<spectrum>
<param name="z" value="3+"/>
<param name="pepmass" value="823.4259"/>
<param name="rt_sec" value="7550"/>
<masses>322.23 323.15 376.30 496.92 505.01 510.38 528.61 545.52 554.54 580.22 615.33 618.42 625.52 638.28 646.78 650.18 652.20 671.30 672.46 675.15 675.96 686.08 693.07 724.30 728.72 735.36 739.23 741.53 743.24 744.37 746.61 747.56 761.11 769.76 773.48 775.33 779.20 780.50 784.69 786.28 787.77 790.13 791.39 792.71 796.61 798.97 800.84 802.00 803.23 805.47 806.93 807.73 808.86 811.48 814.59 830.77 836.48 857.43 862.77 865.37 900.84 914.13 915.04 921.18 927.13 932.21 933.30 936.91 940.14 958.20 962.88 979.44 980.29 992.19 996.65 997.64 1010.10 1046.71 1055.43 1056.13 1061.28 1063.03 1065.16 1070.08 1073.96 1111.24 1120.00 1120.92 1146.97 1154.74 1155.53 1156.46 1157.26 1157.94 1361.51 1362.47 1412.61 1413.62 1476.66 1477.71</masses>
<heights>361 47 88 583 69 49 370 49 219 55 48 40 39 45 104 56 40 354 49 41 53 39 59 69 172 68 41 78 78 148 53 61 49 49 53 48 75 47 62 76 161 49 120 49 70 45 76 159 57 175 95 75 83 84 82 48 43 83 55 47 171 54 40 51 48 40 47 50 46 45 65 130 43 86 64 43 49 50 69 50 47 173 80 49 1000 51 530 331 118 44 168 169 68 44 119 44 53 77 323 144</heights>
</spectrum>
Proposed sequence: [TMT6plex]-QWAEIGFQGDDPK[TMT6plex]TDFR [99%]
Mods: a TMT 6/10/11-plex tag on the N-terminus and a TMT 6/10/11-plex tag on K13
Molecular formula: C106[13C]8H168N26[15N]2O33
Intensity explained: 31%
Protein: ELMO domain-containing protein 2 (ELMOD2, Q8IZ81)
Location: 151-167
Peak labels: 1073.96 (b15++), 496.92 (y6++), 322.23 (y2+), 1476.66 (b11+), 554.54 (y7++), 787.77 (b12++), 744.37 (b4+), 1477.71 (b11+ 13C), 1361.51 (b10+), 857.43 (b5+), 1056.13 (y16++), 615.33 (b3+), 1362.47 (b10+ 13C)

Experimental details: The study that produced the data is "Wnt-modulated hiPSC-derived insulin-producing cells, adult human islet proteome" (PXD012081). The sample was taken from Homo sapiens. Recorded for this sample: run type: fraction series; material: hiPSC-derived pancreatic endocrine cells and adult pancreatic islets (mixed in TMT pool); extract: basic pH reversed-phase peptide fraction. Digest: trypsin. The fragmentation method was CID, and the measurements were made on Orbitrap Fusion. Fragment masses are of low resolution, good to about 0.5 m/z.